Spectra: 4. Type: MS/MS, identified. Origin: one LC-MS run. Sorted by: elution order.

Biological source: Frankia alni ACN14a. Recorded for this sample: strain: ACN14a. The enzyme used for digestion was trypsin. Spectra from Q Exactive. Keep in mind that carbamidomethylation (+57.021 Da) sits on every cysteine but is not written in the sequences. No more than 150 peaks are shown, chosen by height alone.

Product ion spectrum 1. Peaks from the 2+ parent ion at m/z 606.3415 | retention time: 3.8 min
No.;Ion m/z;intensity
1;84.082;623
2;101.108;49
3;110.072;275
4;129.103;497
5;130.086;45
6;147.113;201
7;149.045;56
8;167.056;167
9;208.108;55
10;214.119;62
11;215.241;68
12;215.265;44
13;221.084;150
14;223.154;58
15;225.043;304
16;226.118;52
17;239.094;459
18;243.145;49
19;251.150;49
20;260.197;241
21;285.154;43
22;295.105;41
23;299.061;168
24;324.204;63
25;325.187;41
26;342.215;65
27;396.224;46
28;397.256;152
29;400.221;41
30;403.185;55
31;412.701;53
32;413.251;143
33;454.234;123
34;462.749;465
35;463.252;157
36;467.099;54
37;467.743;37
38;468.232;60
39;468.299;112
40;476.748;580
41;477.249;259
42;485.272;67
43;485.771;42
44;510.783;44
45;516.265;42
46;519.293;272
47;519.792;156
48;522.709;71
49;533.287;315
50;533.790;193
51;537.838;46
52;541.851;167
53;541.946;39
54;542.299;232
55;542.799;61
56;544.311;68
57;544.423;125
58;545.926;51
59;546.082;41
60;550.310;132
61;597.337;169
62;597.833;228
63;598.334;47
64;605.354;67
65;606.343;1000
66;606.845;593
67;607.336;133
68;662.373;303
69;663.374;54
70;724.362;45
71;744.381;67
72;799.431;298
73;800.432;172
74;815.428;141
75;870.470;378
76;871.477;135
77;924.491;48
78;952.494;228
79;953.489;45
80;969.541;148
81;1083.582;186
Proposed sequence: KNVAHGHAHIK, 0.99
Chemical formula: C53H86N20O13
Monoisotopic mass: 1210.6683 Da
Bond coverage: 9 of 10
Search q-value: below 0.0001
Taxon: Frankia alni
Observed mass: 1210.668 Da
Explained peaks: 606.34 [precursor(2+)], 84.08 [K-NH3 immonium], 606.85 [precursor(2+) isotope], 476.75 [b9(2+)], 129.10 [y1-H2O], 870.47 [y8], 533.29 [b10(2+)], 662.37 [y6], 799.43 [y7], 110.07 [H immonium], 477.25 [b9(2+) isotope], 260.20 [y2], 542.30 [y10(2+)], 952.49 [b9], 597.83 [precursor-NH3(2+)], 147.11 [y1], 533.79 [b10(2+) isotope], 1083.58 [y10], 800.43 [y7 isotope], 597.34 [precursor-H2O(2+)], 397.26 [y3], 969.54 [y9], 413.25 [b4], 815.43 [b8], 871.48 [y8 isotope], 550.31 [b5], 468.30 [y4], 485.27 [y9(2+)], 744.38 [b7], 342.22 [b3], 324.20 [b3-H2O], 214.12 [int. NV], 542.80 [y10(2+) isotope], 468.23 [b9-NH3(2+)], 223.15 [int. HI-CO], 403.19 [int. AHGH], 663.37 [y6 isotope], 226.12 [b2-NH3], 251.15 [int. HI], 243.15 [b2], 101.11 [a1], 924.49 [a9], 598.33 [precursor-NH3(2+) isotope], 396.22 [b4-NH3], 953.49 [b9 isotope], 130.09 [y1-NH3], 285.15 [int. NVA], 485.77 [y9(2+) isotope], 325.19 [b3-NH3], 400.22 [y7(2+)], 467.74 [b9-H2O(2+)]

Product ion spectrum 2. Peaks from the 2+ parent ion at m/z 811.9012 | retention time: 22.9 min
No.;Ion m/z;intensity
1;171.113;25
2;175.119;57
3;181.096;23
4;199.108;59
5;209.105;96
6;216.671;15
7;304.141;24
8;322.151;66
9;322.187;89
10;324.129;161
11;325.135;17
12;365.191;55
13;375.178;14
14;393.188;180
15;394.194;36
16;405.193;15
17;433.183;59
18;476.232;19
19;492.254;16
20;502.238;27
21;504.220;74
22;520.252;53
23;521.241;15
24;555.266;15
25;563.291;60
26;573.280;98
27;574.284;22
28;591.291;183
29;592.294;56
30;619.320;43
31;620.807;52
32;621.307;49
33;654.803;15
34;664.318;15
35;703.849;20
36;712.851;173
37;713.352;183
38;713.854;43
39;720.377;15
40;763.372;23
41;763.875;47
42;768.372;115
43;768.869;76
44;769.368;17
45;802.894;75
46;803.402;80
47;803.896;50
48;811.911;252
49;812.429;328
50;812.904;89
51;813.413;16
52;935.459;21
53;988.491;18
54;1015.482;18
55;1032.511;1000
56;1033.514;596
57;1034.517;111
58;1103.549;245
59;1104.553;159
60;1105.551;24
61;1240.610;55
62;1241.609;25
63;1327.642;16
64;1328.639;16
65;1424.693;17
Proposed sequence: PTPSHAPGGTTPAEFR, 0.99
Chemical formula: C71H107N21O23
Monoisotopic mass: 1621.7849 Da
Bond coverage: 10 of 15
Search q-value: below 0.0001
Taxon: Frankia alni
Observed mass: 1621.788 Da
Explained peaks: 1032.51 [y10], 1033.51 [y10 isotope], 1103.55 [y11], 713.35 [y14(2+) isotope], 591.29 [b6], 393.19 [int. PSHA], 712.85 [y14(2+)], 1104.55 [y11 isotope], 1034.52 [y10 2nd isotope], 573.28 [b6-H2O], 209.11 [int. HA], 322.19 [y2], 803.40 [precursor-H2O(2+) isotope], 802.89 [precursor-H2O(2+)], 322.15 [int. PSH], 563.29 [a6], 199.11 [b2], 175.12 [y1], 592.29 [b6 isotope], 1240.61 [y12], 520.25 [b5], 620.81 [y12(2+)], 621.31 [y12(2+) isotope], 713.85 [y14(2+) 2nd isotope], 619.32 [y5], 394.19 [int. PSHA isotope], 502.24 [b5-H2O], 1241.61 [y12 isotope], 171.11 [a2], 304.14 [int. PSH-H2O], 1105.55 [y11 2nd isotope], 181.10 [b2-H2O], 763.37 [y15(2+)], 574.28 [b6-H2O isotope], 935.46 [y9], 703.85 [y14-H2O(2+)], 1015.48 [y10-NH3], 1424.69 [y14], 492.25 [a5], 1328.64 [y13 isotope], 1327.64 [y13], 664.32 [y13(2+)]

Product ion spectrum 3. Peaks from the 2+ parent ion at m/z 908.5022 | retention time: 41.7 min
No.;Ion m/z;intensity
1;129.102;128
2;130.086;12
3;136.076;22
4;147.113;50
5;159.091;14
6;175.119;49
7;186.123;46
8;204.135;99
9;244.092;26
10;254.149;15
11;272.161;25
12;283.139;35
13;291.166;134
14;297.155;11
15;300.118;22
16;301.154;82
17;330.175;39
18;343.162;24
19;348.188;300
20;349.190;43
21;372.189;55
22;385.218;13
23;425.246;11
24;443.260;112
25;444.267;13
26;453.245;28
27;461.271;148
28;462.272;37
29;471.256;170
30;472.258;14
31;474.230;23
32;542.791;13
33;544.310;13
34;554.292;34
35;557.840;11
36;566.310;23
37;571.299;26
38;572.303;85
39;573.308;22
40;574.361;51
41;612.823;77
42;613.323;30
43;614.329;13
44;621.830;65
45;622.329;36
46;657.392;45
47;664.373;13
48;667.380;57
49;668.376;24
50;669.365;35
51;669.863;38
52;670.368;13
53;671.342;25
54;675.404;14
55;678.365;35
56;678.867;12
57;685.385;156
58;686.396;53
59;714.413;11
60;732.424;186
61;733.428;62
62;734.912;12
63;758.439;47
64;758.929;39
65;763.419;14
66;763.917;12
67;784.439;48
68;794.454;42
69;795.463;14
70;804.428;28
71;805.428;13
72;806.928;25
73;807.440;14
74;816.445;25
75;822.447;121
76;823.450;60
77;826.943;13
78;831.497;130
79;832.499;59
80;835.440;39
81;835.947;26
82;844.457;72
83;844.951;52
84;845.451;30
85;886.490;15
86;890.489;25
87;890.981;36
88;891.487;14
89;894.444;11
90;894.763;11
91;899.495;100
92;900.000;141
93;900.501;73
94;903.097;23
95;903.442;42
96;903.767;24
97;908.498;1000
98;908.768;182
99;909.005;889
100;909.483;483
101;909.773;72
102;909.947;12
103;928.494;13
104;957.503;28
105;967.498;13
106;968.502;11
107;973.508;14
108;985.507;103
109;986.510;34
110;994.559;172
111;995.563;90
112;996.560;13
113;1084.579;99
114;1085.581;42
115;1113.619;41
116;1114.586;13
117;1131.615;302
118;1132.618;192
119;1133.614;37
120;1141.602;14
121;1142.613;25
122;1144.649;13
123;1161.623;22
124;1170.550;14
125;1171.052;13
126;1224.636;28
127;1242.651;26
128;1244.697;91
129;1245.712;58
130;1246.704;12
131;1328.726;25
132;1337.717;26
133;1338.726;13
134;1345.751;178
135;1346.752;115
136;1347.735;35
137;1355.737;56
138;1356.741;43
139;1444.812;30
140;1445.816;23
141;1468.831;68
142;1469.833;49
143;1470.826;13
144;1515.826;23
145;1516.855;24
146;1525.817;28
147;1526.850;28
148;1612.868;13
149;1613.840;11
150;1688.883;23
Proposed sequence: KGDAVTIHYVGTLLGSGK, 0.99
Chemical formula: C81H134N22O25
Monoisotopic mass: 1814.9890 Da
Bond coverage: 17 of 17
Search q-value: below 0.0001
Taxon: Frankia alni
Observed mass: 1814.990 Da
Explained peaks: 908.50 [precursor(2+)], 909.01 [precursor(2+) isotope], 1131.62 [y11], 348.19 [y4], 1132.62 [y11 isotope], 732.42 [y8], 1345.75 [y13], 994.56 [y10], 471.26 [b5], 685.39 [b7], 461.27 [y5], 900.00 [precursor-NH3(2+)], 291.17 [y3], 831.50 [y9], 129.10 [y1-H2O], 822.45 [b8], 1346.75 [y13 isotope], 443.26 [y5-H2O], 985.51 [b9], 899.50 [precursor-H2O(2+)], 1084.58 [b10], 204.14 [y2], 1244.70 [y12], 995.56 [y10 isotope], 572.30 [b6], 301.15 [b3], 612.82 [b12-H2O(2+)], 900.50 [precursor-NH3(2+) isotope], 844.46 [y17(2+)], 1468.83 [b14], 621.83 [b12(2+)], 733.43 [y8 isotope], 823.45 [b8 isotope], 832.50 [y9 isotope], 667.38 [b7-H2O], 1355.74 [b13], 372.19 [b4], 844.95 [y17(2+) isotope], 574.36 [y6], 147.11 [y1], 1469.83 [b14 isotope], 758.44 [y15(2+)], 186.12 [b2], 657.39 [y7-H2O], 349.19 [y4 isotope], 1356.74 [b13 isotope], 1085.58 [b10 isotope], 794.45 [a8], 1113.62 [y11-H2O], 330.18 [y4-H2O], 835.44 [b17(2+)], 669.86 [b13-NH3(2+)], 462.27 [y5 isotope], 1133.61 [y11 2nd isotope], 622.33 [b12(2+) isotope], 283.14 [b3-H2O], 669.37 [b13-H2O(2+)], 678.37 [b13(2+)], 554.29 [b6-H2O], 986.51 [b9 isotope], 845.45 [y17(2+) 2nd isotope], 613.32 [b12-H2O(2+) isotope], 1444.81 [y14], 453.25 [b5-H2O], 1525.82 [b15], 804.43 [b8-H2O], 1224.64 [b12-H2O], 835.95 [b17(2+) isotope], 1337.72 [b13-H2O], 244.09 [int. GDA], 1242.65 [b12], 571.30 [b11(2+)], 1328.73 [y13-NH3], 806.93 [b16(2+)], 272.16 [int. AVT], 343.16 [int. GDAV], 1445.82 [y14 isotope], 566.31 [y11(2+)], 573.31 [b6 isotope], 136.08 [Y immonium], 254.15 [int. AVT-H2O], 807.44 [y16-NH3(2+)], 1141.60 [b11], 472.26 [b5 isotope], 795.46 [a8 isotope], 675.40 [y7], 763.42 [b15(2+)], 542.79 [b10(2+)], 444.27 [y5-H2O isotope], 1470.83 [b14 2nd isotope], 996.56 [y10 2nd isotope], 1114.59 [y11-NH3], 1612.87 [b16], 826.94 [b17-NH3(2+)], 664.37 [y13-H2O(2+)], 1338.73 [b13-H2O isotope], 967.50 [b9-H2O], 670.37 [b13-NH3(2+) isotope], 805.43 [b8-H2O isotope], 544.31 [a6], 130.09 [y1-NH3], 678.87 [b13(2+) isotope], 763.92 [b15(2+) isotope], 734.91 [b14(2+)], 714.41 [y8-H2O], 1613.84 [y16-NH3], 968.50 [b9-H2O isotope]

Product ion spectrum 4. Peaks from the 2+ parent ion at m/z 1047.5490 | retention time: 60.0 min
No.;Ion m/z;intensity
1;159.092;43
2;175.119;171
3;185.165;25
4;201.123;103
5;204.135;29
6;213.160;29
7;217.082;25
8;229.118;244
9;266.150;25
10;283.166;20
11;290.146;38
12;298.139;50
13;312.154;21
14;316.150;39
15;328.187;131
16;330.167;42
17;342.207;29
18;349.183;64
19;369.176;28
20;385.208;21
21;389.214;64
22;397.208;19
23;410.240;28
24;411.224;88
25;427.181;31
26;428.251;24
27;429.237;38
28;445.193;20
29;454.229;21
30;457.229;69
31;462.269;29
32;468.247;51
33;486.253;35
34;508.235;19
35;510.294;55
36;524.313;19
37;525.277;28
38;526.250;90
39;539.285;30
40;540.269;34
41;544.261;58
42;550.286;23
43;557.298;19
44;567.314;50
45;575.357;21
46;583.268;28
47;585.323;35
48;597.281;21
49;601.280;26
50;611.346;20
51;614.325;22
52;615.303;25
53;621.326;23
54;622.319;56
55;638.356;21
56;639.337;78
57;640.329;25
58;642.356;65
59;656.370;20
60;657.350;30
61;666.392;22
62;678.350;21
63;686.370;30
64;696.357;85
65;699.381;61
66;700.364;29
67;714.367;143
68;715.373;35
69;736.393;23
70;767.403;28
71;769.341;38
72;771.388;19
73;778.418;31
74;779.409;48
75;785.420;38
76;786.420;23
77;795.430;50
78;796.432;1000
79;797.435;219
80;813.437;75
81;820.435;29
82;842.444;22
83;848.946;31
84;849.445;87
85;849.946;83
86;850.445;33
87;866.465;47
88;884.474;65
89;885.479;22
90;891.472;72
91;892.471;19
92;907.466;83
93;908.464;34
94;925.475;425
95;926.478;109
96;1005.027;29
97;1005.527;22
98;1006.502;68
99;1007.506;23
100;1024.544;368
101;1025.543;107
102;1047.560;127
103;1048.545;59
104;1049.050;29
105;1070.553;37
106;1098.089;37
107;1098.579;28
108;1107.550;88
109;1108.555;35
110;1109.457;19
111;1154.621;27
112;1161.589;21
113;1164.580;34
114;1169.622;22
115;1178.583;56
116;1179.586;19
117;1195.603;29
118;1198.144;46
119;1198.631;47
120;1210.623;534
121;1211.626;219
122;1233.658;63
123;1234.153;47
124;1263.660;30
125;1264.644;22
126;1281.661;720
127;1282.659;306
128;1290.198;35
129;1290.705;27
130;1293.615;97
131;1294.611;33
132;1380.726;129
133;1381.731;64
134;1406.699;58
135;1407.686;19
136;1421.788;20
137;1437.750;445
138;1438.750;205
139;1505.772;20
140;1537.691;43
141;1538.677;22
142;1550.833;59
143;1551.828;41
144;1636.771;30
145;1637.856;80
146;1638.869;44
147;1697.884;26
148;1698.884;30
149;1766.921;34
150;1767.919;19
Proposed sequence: DLVESLGVAWVEPGPGVVDR, 0.99
Chemical formula: C94H148N24O30
Monoisotopic mass: 2093.0793 Da
Bond coverage: 16 of 19
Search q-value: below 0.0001
Taxon: Frankia alni
Observed mass: 2093.083 Da
Explained peaks: 796.43 [y8], 1281.66 [y12], 1210.62 [y11], 1437.75 [y14], 925.48 [y9], 1024.54 [y10], 1282.66 [y12 isotope], 229.12 [b2], 1211.63 [y11 isotope], 797.44 [y8 isotope], 1438.75 [y14 isotope], 175.12 [y1], 714.37 [b7], 328.19 [b3], 1380.73 [y13], 926.48 [y9 isotope], 1025.54 [y10 isotope], 201.12 [a2], 526.25 [b5-H2O], 696.36 [b7-H2O], 907.47 [y9-H2O], 1637.86 [y16], 639.34 [b6-H2O], 813.44 [b8], 457.23 [b4], 642.36 [y6], 884.47 [b9], 389.21 [y3], 1381.73 [y13 isotope], 699.38 [y7], 1550.83 [y15], 544.26 [b5], 468.25 [int. PGVVD], 298.14 [int. VES-H2O], 795.43 [b8-H2O], 779.41 [y8-NH3], 866.47 [b9-H2O], 1638.87 [y16 isotope], 159.09 [W immonium], 330.17 [int. ESL], 1551.83 [y15 isotope], 316.15 [int. VES], 290.15 [y2], 429.24 [a4], 1070.55 [b10], 715.37 [b7 isotope], 1766.92 [y17], 908.46 [y9-H2O isotope], 778.42 [y8-H2O], 686.37 [a7], 657.35 [b6], 1263.66 [y12-H2O], 213.16 [int. LV], 767.40 [y15-NH3(2+)], 185.17 [int. LV-CO], 217.08 [int. ES], 885.48 [b9 isotope], 1169.62 [b11], 1264.64 [y12-NH3], 312.15 [int. ESL-H2O], 1767.92 [y17 isotope]